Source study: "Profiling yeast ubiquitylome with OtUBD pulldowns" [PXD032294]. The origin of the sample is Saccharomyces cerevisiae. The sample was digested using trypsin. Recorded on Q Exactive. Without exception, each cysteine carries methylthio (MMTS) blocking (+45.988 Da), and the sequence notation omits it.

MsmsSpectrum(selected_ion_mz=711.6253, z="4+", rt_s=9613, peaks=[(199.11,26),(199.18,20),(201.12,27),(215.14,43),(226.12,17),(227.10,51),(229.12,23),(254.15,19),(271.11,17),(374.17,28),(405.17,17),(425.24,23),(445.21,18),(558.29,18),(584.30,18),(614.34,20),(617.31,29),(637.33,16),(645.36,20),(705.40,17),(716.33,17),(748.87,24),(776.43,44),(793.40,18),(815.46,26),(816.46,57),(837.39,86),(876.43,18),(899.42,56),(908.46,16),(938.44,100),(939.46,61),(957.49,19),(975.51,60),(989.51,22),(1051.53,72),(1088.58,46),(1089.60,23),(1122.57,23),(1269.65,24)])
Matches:
* SATYVKPDIILFPEFALTGYSFHAR: 90%
Elemental formula: C136H199N31O36 | Backbone bonds with an ion: 8 of 24 | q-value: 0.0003 | Precursor neutral mass: 2842.472 Da
Peak assignments: 617.31: y5, 837.39: y7, 938.44: y8, 1051.53: y9, 1122.57: y10, 1269.65: y11, 975.51: b9, 1088.58: b10, 405.17: b4-H2O, 957.49: b9-H2O, 374.17: int FPE, 445.21: int PEFA, 558.29: int PEFAL